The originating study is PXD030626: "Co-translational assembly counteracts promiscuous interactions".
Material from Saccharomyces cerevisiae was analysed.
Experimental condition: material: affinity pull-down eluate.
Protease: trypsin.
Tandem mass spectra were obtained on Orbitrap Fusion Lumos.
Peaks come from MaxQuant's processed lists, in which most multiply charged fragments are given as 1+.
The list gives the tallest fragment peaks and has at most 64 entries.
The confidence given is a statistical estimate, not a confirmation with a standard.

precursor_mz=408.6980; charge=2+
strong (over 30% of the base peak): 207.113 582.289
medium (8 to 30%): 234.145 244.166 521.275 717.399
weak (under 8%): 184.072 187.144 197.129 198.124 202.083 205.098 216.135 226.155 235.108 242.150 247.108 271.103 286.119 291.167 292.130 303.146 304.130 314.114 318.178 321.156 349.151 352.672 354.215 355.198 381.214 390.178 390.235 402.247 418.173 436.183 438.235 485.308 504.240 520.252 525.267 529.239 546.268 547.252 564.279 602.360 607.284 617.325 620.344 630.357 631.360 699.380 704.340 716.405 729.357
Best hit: SFGSGFSK
Estimated confidence: firm
Also possible: none close
Modifications: none
Calculated mass: 815.3814 Da
Bonds covered: 6 of 7
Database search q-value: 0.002
Taxon: Saccharomyces cerevisiae
Measured neutral mass: 815.381 Da
Peak labels: 184.072 = int GSG-H2O, 202.083 = int GSG, 205.098 = int FG, 207.113 = a2, 216.135 = y2-H2O, 234.145 = y2, 235.108 = b2, 292.130 = b3, 349.151 = int FGSG, 381.214 = y3, 418.173 = b5-H2O, 436.183 = b5, 438.235 = y4, 525.267 = y5, 564.279 = y6-H2O, 582.289 = y6, 729.357 = y7